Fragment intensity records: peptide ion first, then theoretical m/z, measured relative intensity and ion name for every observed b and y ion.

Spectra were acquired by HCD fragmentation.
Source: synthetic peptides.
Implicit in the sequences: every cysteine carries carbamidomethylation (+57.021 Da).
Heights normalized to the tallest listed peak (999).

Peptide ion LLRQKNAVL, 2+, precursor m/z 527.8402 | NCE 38
412.759 (999) b7++,
377.240 (655) b6++,
639.430 (545) b5+,
824.510 (485) b7+,
753.473 (413) b6+,
383.277 (299) b3+,
511.335 (202) b4+,
231.170 (199) y2+,
462.293 (139) b8++,
227.175 (121) b2+,
320.219 (110) b5++,
132.102 (106) y1+,
828.505 (77) y7+,
923.578 (67) b8+,
471.298 (58) y8++,
941.589 (52) y8+

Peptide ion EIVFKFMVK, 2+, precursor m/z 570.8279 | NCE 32
147.113 (999) y1+,
799.453 (752) y6+,
898.522 (739) y7+,
449.765 (432) y7++,
652.385 (323) y5+,
524.290 (305) y4+,
246.181 (155) y2+,
377.222 (140) y3+,
342.202 (87) b3+,
400.230 (72) y6++

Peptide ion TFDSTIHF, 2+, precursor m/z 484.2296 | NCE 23
719.336 (999) y6+,
249.123 (347) b2+,
604.309 (138) y5+,
303.145 (95) y2+,
866.404 (88) y7+,
364.150 (81) b3+,
166.086 (76) y1+,
433.706 (69) y7++,
517.277 (27) y4+,
416.229 (19) y3+,
401.690 (19) b7++,
802.373 (7) b7+

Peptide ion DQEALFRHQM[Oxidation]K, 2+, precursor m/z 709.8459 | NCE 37
244.093 (999) b2+,
373.135 (529) b3+,
444.173 (299) b4+,
860.426 (273) b7+,
294.148 (219) y2+,
147.113 (171) y1+,
862.435 (165) y6+,
997.485 (165) b8+,
1046.556 (139) y8+,
563.275 (128) b9++,
975.519 (122) y7+,
652.332 (110) y10++,
559.266 (109) y4+,
1125.544 (107) b9+,
715.367 (94) y5+,
499.246 (66) b8++

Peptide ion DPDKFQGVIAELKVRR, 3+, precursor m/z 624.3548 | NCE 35
708.428 (999) y12++,
634.893 (517) y11++,
570.864 (364) y10++,
772.475 (350) y13++,
829.989 (343) y14++,
175.119 (256) y1+,
213.087 (189) b2+,
328.114 (106) b3+,
336.237 (100) y5++,
492.819 (56) y8++,
542.353 (44) y9++,
456.209 (44) b4+,
984.631 (41) y8+,
871.547 (40) y7+,
671.468 (39) y5+,
436.277 (36) y7++,
603.277 (32) b5+,
558.383 (27) y4+,
800.510 (25) y6+,
430.288 (21) y3+,
878.515 (20) y15++,
279.695 (16) y4++,
887.426 (15) b8+,
400.759 (15) y6++,
1140.721 (14) y10+,
788.357 (13) b7+,
331.220 (12) y2+,
444.217 (7) b8++,
394.682 (5) b7++,
215.648 (4) y3++

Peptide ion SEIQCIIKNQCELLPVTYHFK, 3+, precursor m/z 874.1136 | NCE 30
891.472 (999) y7+,
217.082 (305) b2+,
431.240 (194) y3+,
695.351 (171) y5+,
1004.556 (159) y8+,
446.240 (137) y7++,
330.166 (98) b3+,
618.255 (85) b5+,
731.339 (84) b6+,
1117.641 (73) y9+,
594.303 (73) y4+,
844.423 (71) b7+,
752.350 (70) b12++,
794.420 (64) y6+,
888.959 (61) y14++,
458.225 (58) b4+,
1082.058 (56) y17++,
1246.683 (47) y10+,
607.814 (43) b10++,
687.829 (43) b11++,
945.501 (41) y15++,
294.181 (39) y2+,
1214.620 (36) b10+,
502.782 (29) y8++,
1086.561 (28) b9+,
1002.043 (28) y16++,
147.113 (27) y1+,
1406.714 (25) y11+,
808.892 (13) b13++,
1202.629 (12) y19++,
1648.815 (11) y13+,
1146.087 (11) y18++,
865.434 (10) b14++,
824.911 (9) y13++

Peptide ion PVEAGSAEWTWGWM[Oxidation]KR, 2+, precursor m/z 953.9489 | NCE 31
197.128 (999) b2+,
326.171 (979) b3+,
175.119 (589) y1+,
397.208 (422) b4+,
693.350 (357) y5+,
980.477 (294) y7+,
879.429 (269) y6+,
1166.556 (207) y8+,
741.341 (197) b8+,
541.262 (136) b6+,
450.249 (101) y3+,
454.230 (99) b5+,
303.214 (97) y2+,
1295.599 (91) y9+,
612.299 (89) b7+,
636.329 (72) y4+,
1510.690 (62) y12+,
1453.668 (58) y11+,
927.421 (57) b9+,
1581.727 (56) y13+,
855.888 (53) y14++,
1366.636 (53) y10+

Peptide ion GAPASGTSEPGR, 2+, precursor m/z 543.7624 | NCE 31
479.733 (999) y10++,
790.369 (274) y8+,
703.337 (163) y7+,
861.406 (101) y9+,
329.193 (69) y3+,
226.119 (61) b3+,
545.268 (57) y5+,
958.459 (52) y10+,
384.188 (28) b5+,
297.156 (26) b4+,
458.236 (21) y4+,
129.066 (21) b2+,
175.119 (12) y1+,
515.252 (11) y11++

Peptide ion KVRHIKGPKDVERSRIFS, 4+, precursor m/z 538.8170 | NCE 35
695.875 (999) y12++,
497.277 (630) y8++,
464.253 (302) y12+++,
381.758 (284) b6++,
759.923 (280) y13++,
667.365 (272) y11++,
675.389 (221) y17+++,
634.415 (214) b5+,
506.951 (167) y13+++,
580.357 (157) b10++,
521.331 (155) b4+,
317.711 (128) b5++,
106.050 (120) y1+,
544.646 (115) y14+++,
410.269 (114) b7++,
642.366 (101) y16+++,
445.246 (98) y11+++,
762.510 (94) b6+,
383.222 (79) y6++,
554.791 (79) y9++,
618.838 (69) y10++,
384.272 (52) b3+,
590.332 (51) y15+++,
261.169 (45) b4++,
816.465 (27) y14++,
609.336 (26) y5+,
819.531 (25) b7+,
522.843 (25) b9++,
694.412 (24) b12++,
515.311 (23) b13+++,
253.118 (18) y2+,
884.995 (13) y15++,
458.796 (11) b8++